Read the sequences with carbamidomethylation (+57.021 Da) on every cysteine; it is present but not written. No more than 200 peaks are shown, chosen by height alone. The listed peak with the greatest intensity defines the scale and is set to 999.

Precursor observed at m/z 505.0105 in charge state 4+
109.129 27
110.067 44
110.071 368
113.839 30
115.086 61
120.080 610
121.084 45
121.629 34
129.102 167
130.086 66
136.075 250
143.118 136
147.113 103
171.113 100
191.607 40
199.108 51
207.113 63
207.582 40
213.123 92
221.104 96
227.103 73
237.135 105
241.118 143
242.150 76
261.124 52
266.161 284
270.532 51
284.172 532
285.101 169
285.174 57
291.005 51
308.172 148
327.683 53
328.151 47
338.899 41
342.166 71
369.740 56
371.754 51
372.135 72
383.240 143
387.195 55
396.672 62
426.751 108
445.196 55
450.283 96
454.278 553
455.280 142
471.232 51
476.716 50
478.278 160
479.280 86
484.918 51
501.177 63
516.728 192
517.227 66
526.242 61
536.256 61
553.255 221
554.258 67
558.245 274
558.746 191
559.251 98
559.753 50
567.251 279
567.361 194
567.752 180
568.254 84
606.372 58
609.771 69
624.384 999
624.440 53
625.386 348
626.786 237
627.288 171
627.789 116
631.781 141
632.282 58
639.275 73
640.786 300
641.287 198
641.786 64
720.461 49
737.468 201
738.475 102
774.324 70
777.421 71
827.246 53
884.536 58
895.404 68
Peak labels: y1 (147.113) | y2 (284.172) | y3 (383.240) | y4 (454.278) | y5 (567.361) | y6 (624.384) | y7 (737.468) | y8 (884.536) | b2 (285.101) | b3 (372.135) | b4 (501.177) | b6++ (396.672) | b7++ (445.196) | b8++ (516.728) | b9++ (567.251) | b10++ (640.786) | y1-H2O (129.102) | y1-NH3 (130.086) | y2-H2O (266.161) | b2-CH4SO (221.104) | b6-H2O (774.324) | b9-H2O++ (558.245) | b10-H2O++ (631.781) | internal IG-CO (143.118) | internal IG (171.113) | internal PE(me)-CO (213.123) | internal VH (237.135) | internal PE(me) (241.118) | internal GIA (242.150) | internal YP (261.124) | internal AVH (308.172) | internal PE(me)T (342.166) | imm H (110.071) | imm F (120.080) | imm Y (136.075) | imm F isotope (121.084) | y2 isotope (285.174) | y4 isotope (455.280) | b8++ isotope (517.227) | b9-H2O++ isotope (558.746) | b9-H2O++ 2nd isotope (559.251) | b9-H2O++ 3rd isotope (559.753) | b9++ isotope (567.752) | b9++ 2nd isotope (568.254) | y6 isotope (625.386) | b10-H2O++ isotope (632.282) | b10++ isotope (641.287) | b10++ 2nd isotope (641.786) | y7 isotope (738.475)
Peptide call: HM(ox)SEKYPE(me)TFIGIAVHK
Posterior probability: 0.80
Could also be: H(ox)MSEKYPE(me)TFIGIAVHK - 0.10
Precursor neutral mass: 2016.013 Da

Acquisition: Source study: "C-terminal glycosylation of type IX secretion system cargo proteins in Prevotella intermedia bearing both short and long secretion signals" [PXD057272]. Origin (species): Prevotella intermedia ATCC 25611 = DSM 20706. Sample details: strain: ATCC 25611; medium: brain-heart infusion and tryptic soy broth with hemin, vitamin K and cysteine; time: 24 h growth. Proteins were proteolysed with trypsin. The data come from Orbitrap Fusion Lumos.